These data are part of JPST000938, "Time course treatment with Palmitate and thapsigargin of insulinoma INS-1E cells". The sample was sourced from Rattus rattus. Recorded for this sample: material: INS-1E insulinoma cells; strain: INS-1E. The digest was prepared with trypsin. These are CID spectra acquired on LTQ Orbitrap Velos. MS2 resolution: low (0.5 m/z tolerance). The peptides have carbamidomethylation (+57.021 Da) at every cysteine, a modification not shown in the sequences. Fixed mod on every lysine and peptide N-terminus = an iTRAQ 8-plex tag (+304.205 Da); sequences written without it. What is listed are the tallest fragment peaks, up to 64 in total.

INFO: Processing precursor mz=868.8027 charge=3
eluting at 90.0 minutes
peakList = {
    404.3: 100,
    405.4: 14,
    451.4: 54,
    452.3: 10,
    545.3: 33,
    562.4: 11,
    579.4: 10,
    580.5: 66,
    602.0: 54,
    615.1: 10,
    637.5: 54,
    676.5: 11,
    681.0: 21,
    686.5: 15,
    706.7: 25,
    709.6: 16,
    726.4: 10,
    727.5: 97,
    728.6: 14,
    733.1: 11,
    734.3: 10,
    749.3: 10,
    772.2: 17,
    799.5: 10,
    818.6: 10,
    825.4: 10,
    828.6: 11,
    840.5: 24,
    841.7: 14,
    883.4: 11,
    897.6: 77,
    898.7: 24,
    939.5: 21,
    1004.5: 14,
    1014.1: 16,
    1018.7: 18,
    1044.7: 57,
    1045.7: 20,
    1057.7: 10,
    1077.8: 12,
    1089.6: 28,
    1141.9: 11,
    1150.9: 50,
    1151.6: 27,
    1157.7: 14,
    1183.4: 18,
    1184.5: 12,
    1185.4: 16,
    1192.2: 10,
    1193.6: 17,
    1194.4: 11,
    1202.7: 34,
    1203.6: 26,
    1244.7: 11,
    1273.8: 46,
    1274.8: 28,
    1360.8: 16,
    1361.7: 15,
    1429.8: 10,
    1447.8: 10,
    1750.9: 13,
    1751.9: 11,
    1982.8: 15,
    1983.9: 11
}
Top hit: VPSTEAEALASSLM[Oxidation]GLFEK (secure)
Formula: C101[13C]14H190N26[15N]2O37S
Monoisotopic mass: 2603.3978 Da
Error: -4.4 ppm
Explained intensity: 73%
Backbone bonds with an ion: 14 of 18
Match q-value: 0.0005
Protein: Rab GDP dissociation inhibitor beta (Gdi2, P50399)
Position in protein: 119-137
Residues the ladder does not order: P2-E5, A6-E7
What each peak is:
| m/z | ion |
|---|---|
| 404.3 | b1 |
| 405.4 | b1 iso1 |
| 451.4 | y1 |
| 452.3 | y1 iso1 |
| 545.3 | b8++ |
| 562.4 | y2-H2O |
| 579.4 | y7++ |
| 580.5 | y2 |
| 602.0 | b9++ |
| 637.5 | b10++ |
| 681.0 | b11++ |
| 709.6 | y3-H2O |
| 727.5 | y3 |
| 728.6 | y3 iso1 |
| 772.2 | b13-H2O++ |
| 818.6 | b5 |
| 840.5 | y4 |
| 841.7 | y4 iso1 |
| 883.4 | b15++ |
| 897.6 | y5 |
| 898.7 | y5 iso1 |
| 939.5 | b16++ |
| 1018.7 | b7 |
| 1044.7 | y6 |
| 1045.7 | y6 iso1 |
| 1077.8 | b18++ |
| 1089.6 | b8 |
| 1157.7 | y7 |
| 1202.7 | b9 |
| 1203.6 | b9 iso1 |
| 1244.7 | y8 |
| 1273.8 | b10 |
| 1274.8 | b10 iso1 |
| 1360.8 | b11 |
| 1361.7 | b11 iso1 |
| 1429.8 | b12-H2O |
| 1447.8 | b12 |